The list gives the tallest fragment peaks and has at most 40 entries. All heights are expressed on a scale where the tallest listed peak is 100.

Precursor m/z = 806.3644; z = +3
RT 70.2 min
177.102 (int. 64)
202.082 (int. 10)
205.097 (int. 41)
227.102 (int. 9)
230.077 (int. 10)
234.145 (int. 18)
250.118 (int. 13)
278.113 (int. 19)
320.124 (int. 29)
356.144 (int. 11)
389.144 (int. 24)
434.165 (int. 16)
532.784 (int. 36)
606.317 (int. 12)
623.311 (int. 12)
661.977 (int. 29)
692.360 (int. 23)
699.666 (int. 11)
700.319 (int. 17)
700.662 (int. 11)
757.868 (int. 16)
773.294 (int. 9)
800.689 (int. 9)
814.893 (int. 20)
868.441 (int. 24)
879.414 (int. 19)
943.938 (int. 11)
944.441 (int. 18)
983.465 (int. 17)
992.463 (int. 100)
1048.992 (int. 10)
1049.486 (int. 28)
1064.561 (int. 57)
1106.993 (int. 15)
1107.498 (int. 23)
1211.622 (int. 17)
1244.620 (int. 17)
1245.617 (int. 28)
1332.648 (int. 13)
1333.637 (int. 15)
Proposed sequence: GFDNPEENSSEFPVTFKEESK, 99%
Elemental formula: C106H153N25O40; Precursor mass error: +0.3 ppm; Backbone bonds with an ion: 11 of 20; Species: Homo sapiens
Annotated peaks:
| m/z | ion |
|---|---|
| 177.102 | a2 |
| 202.082 | internal-NS |
| 205.097 | b2 |
| 227.102 | internal-PE |
| 230.077 | internal-DN |
| 234.145 | y2 |
| 320.124 | b3 |
| 356.144 | internal-PEE |
| 434.165 | b4 |
| 532.784 | y9^2 |
| 606.317 | y10^2 |
| 757.868 | y13^2 |
| 800.689 | parent-NH3^3 |
| 814.893 | y14^2 |
| 868.441 | y7 |
| 879.414 | y15^2 |
| 943.938 | y16^2 |
| 944.441 | y16^2 13C |
| 983.465 | y17-H2O^2 |
| 992.463 | y17^2 |
| 1049.486 | y18^2 |
| 1064.561 | y9 |
| 1106.993 | y19^2 |
| 1107.498 | y19^2 13C |
| 1211.622 | y10 |

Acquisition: Sample organism: Homo sapiens. Experimental condition: strain: U2OS; treatment: untreated; time: 0 h; extract: His10-SUMO-2 conjugate purification (denaturing). The peptides result from digestion with trypsin. The fragments were produced by HCD.